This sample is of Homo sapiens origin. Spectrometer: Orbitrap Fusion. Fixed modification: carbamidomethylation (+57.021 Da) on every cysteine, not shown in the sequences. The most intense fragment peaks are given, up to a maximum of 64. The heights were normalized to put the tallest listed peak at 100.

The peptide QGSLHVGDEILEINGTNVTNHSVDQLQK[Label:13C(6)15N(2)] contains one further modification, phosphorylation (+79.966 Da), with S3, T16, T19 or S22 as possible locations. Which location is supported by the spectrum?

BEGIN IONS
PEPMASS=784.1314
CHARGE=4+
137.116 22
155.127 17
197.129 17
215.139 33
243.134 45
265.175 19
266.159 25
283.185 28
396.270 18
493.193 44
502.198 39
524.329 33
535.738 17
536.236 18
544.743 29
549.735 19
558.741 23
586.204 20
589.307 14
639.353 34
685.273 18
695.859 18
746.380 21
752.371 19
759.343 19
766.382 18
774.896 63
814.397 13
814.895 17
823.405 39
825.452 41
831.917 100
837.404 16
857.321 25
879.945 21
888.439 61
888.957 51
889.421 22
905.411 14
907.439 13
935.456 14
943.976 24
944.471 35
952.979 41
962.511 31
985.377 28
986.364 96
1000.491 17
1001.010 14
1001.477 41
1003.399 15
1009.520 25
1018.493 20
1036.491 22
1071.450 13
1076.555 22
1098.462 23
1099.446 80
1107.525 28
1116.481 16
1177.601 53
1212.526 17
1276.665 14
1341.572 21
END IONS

The evidence from y14 2+ at 774.896, y15 2+ at 831.917 and y17 2+ at 952.979 fits S3 and not T16. Looking at y14 2+ at 774.896, y15 2+ at 831.917 and y10 at 1177.601, the match is with S3, not with T19. There is a fit between y14 2+ at 774.896, y15 2+ at 831.917 and y10 at 1177.601 and S3, and none between y14 2+ at 774.896, y15 2+ at 831.917 and y10 at 1177.601 and S22. The site of modification is S3; the peptide is QGS[Phospho]LHVGDEILEINGTNVTNHSVDQLQK[Label:13C(6)15N(2)].

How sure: firm, 99%
Assigned peaks: 155.127 y1; 283.185 y2; 396.270 y3; 524.329 y4; 639.353 y5; 825.452 y7; 962.511 y8; 1076.555 y9; 1177.601 y10; 589.307 y10 2+; 1276.665 y11; 695.859 y12 2+; 746.380 y13 2+; 774.896 y14 2+; 831.917 y15 2+; 952.979 y17 2+; 1009.520 y18 2+; 1003.399 b9; 502.198 b9 2+; 1116.481 b10; 558.741 b10 2+; 137.116 y1-H2O; 265.175 y2-H2O; 266.159 y2-NH3; 766.382 y14-NH3 2+; 879.945 y16-NH3 2+; 943.976 y17-H2O 2+; 1001.010 y18-NH3 2+; 586.204 b5-NH3; 685.273 b6-NH3; 857.321 b8-NH3; 905.411 b9-H3PO4; 985.377 b9-H2O; 986.364 b9-NH3; 493.193 b9-H2O 2+; 1018.493 b10-H3PO4; 1098.462 b10-H2O; 1099.446 b10-NH3; 549.735 b10-H2O 2+; 1212.526 b11-NH3; 1341.572 b12-NH3; 823.405 b16-H3PO4 2+; 215.139 internal-EI-CO; 243.134 internal-EI; 944.471 y17-H2O 2+ isotope